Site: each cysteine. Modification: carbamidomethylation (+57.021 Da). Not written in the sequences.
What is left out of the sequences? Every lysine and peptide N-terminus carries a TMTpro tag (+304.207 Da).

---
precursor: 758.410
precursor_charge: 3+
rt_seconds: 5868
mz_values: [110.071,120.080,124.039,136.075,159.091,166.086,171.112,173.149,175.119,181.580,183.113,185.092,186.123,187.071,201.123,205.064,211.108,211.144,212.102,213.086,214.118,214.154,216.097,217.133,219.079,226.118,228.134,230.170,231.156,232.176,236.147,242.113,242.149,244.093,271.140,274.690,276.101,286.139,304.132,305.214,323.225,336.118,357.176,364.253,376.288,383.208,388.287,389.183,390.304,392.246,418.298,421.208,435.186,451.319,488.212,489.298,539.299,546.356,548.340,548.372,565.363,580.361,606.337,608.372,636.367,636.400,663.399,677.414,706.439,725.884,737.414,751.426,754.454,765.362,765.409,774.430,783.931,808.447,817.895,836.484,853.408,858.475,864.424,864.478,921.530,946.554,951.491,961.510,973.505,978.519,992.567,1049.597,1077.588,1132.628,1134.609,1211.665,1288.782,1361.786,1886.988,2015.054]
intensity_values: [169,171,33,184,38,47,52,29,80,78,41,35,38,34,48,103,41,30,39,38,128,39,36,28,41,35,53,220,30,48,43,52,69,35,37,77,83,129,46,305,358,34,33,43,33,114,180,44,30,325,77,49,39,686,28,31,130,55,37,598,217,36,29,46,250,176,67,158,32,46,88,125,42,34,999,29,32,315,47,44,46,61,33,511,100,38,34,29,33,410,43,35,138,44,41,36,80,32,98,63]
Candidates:
  SPFEVNVGM[Oxidation]ALGDANK, almost certain, 99%
PTMs: oxidation on M9
Theoretical neutral mass: 2272.2019 Da
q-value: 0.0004
Source protein: Filamin-C (Flnc, Q8VHX6)
Location: 363-378
Taxon: Mus musculus
Precursor neutral mass: 2272.208 Da
Marked peaks: [(120.080, "imm F"), (171.112, "LG internal"), (186.123, "VN-CO internal"), (187.071, "DA internal"), (205.064, "GM[Oxidation] internal"), (214.118, "VN internal"), (219.079, "M[Oxidation]A internal"), (242.149, "ALG internal"), (244.093, "GDA internal"), (271.140, "NVG internal"), (276.101, "GM[Oxidation]A internal"), (286.139, "LGD internal"), (304.132, "VGM[Oxidation] internal"), (305.214, "intact tag"), (357.176, "ALGD internal"), (364.253, "a1"), (389.183, "GM[Oxidation]AL internal"), (392.246, "b1"), (451.319, "y1"), (489.298, "b2"), (548.340, "y2-NH3"), (565.363, "y2"), (608.372, "a3"), (636.367, "b3"), (636.400, "y3"), (737.414, "a4"), (751.426, "y4"), (765.409, "b4"), (808.447, "y5"), (836.484, "a5"), (864.478, "b5"), (921.530, "y6"), (978.519, "b6"), (992.567, "y7"), (1049.597, "a7"), (1077.588, "b7"), (1132.628, "y9-CH4SO"), (1134.609, "b8")]

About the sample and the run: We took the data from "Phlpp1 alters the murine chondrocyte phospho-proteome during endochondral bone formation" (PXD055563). Species sampled: Mus musculus. The proteins were cleaved with trypsin. Data acquired on Orbitrap Fusion Lumos.